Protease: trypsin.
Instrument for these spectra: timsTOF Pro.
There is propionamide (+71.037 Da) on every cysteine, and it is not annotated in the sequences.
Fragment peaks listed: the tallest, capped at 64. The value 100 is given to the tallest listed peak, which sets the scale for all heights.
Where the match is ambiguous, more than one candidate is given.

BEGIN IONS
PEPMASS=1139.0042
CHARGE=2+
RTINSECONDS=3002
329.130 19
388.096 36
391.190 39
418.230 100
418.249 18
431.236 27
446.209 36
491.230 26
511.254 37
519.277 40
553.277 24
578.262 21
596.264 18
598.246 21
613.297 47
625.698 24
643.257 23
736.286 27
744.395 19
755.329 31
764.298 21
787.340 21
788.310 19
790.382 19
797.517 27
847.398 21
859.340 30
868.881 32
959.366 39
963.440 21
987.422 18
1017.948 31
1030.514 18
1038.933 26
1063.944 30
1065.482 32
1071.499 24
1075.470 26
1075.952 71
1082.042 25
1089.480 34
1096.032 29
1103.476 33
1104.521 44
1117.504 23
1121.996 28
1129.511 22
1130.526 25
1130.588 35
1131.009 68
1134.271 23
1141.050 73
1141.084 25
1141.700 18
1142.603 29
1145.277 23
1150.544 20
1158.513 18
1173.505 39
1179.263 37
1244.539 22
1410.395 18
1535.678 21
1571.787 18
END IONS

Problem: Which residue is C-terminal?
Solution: Lysine, K.

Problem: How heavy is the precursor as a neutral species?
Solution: (m/z − 1.00728) × 2 = 2275.994 Da.

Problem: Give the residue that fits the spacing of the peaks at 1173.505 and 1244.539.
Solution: Observed difference: 71.034. Matching residue: alanine (A). Residue mass: 71.037.

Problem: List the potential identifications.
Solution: KGGPGSECAEWAWGPCTPSSK
Reliability: 99%

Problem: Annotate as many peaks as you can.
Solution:
y4+ 418.23
y5+ +T 519.28
y7+ +PC 790.38
y8+ +G 847.40
y10+ +AW 1104.52
y18++ 1017.95
b7+ 613.30
b8+ +C 787.34
b10+ +AE 987.42
b11+ +W 1173.51
b12+ +A 1244.54
b7-NH3+ 596.26
int. GPC 329.13